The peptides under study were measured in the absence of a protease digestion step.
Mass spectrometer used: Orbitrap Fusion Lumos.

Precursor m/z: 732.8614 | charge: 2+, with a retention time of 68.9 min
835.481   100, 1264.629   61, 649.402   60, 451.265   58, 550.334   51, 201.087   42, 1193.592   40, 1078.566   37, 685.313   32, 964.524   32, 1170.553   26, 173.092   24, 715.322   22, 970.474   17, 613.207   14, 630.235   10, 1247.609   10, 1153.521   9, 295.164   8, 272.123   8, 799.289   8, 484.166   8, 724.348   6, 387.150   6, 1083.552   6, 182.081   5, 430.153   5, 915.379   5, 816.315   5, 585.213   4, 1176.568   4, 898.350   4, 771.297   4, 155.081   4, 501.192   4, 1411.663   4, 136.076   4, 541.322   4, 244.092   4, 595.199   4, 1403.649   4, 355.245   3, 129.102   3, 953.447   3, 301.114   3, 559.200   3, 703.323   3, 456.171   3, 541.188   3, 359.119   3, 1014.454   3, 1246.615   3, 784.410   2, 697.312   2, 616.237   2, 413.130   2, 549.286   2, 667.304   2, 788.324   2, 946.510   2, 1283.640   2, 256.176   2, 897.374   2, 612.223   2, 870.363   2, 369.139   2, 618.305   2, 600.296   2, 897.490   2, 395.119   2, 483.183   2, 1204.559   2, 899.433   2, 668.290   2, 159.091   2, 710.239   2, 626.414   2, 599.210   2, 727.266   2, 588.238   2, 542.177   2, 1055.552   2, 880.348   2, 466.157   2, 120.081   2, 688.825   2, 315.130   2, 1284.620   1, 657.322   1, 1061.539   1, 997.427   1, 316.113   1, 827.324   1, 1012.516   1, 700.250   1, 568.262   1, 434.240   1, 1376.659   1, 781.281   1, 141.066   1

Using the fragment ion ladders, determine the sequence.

Charge 2+ and m/z 732.8614 put the neutral mass of the precursor at 1463.708 Da.

The y-ion series, read from the C-terminus, with a start of 19.018 (water plus a proton):
y1 182.081: +163.063 = Y
y2 295.164: +113.083 = L/I
y3 451.265: +156.101 = R
y4 550.334: +99.069 = V
y5 649.402: +99.068 = V
y6 835.481: +186.079 = W
y7 964.524: +129.043 = E
y8 1078.566: +114.042 = N
y9 1193.592: +115.026 = D
y10 1264.629: +71.037 = A
Last y ion to whole peptide (MH+): 200.09 = perhaps A + E (order unknown)

From the N-terminus, the b series, with one proton (1.007) as its origin:
b2 201.087: +200.080 = perhaps A + E, or C + P (order unknown)
b3 272.123: +71.036 = A
b4 387.150: +115.027 = D
b5 501.192: +114.042 = N
b6 630.235: +129.043 = E
b7 816.315: +186.080 = W
b8 915.379: +99.064 = V
b9 1014.454: +99.075 = V
b10 1170.553: +156.099 = R
b11 1283.640: +113.087 = L/I
MH+ less water exceeds the last b ion by 163.06, corresponding to Y

What the steps support is <gap 200.080>ADNEWVVRLY; they leave the rest open. L = Leu or Ile.

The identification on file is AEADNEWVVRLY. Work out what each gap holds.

Gap 200.080 -> AE (200.080)
The whole peptide comes to 1463.704 Da, against 1463.708 measured.

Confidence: 99%
Fragment annotation:
ion	m/z
imm. Y	136.076
imm. W	159.091
a2	173.092
y1	182.081
b2	201.087
internal NE	244.092
internal VR	256.176
b3	272.123
y2	295.164
internal ADN	301.114
internal EAD	316.113
internal VVR	355.245
internal DNE	359.119
b4-H2O	369.139
b4	387.150
internal EADN	430.153
y3-NH3	434.240
y3	451.265
b5-H2O	483.183
b5-NH3	484.166
b5	501.192
internal WVVR	541.322
y4	550.334
b6-H2O	612.223
b6-NH3	613.207
b6	630.235
y5	649.402
y11-NH3++	688.825
p-NH3++	724.348
a7	788.324
b7-NH3	799.289
b7	816.315
y6	835.481
b8-H2O	897.374
b8-NH3	898.350
b8	915.379
y7-H2O	946.510
y7	964.524
b9-NH3	997.427
b9	1014.454
y8-NH3	1061.539
y8	1078.566
b10-NH3	1153.521
b10	1170.553
y9-NH3	1176.568
y9	1193.592
y10-H2O	1246.615
y10-NH3	1247.609
y10	1264.629
b11	1283.640